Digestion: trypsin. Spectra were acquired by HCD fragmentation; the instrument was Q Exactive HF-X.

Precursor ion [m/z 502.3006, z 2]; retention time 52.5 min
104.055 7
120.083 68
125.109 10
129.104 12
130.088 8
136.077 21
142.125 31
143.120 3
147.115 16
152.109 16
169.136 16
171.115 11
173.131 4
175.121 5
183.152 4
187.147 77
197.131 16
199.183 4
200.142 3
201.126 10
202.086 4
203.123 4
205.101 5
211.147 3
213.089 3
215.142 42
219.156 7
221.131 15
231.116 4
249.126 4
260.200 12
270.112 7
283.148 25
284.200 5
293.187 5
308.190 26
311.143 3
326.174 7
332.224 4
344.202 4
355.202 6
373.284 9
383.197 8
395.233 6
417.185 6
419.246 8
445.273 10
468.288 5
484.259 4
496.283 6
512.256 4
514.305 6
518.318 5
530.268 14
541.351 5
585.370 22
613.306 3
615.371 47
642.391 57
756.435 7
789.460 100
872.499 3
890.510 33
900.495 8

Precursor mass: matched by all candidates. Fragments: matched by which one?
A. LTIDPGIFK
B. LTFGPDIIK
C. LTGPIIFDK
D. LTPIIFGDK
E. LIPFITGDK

B, i.e. LTFGPDIIK. Count of matched b and y ions: 5 for A, 10 for B, 5 for C, 5 for D and 2 for E.

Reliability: confident
Ion assignments:
immonium F: 120.083
y1-H2O: 129.104
y1-NH3: 130.088
y1: 147.115
a2: 187.147
b2-H2O: 197.131
internal FG: 205.101
internal PD: 213.089
b2: 215.142
internal TF-CO: 221.131
internal TF-H2O: 231.116
internal TF: 249.126
y2: 260.200
internal GPD: 270.112
y5^2: 293.187
internal PDI: 326.174
b3-H2O: 344.202
y3: 373.284
internal GPDI: 383.197
y7^2: 395.233
internal FGPD: 417.185
y5: 585.370
b6-H2O: 613.306
y6: 642.391
y7: 789.460
y8-H2O: 872.499
y8: 890.510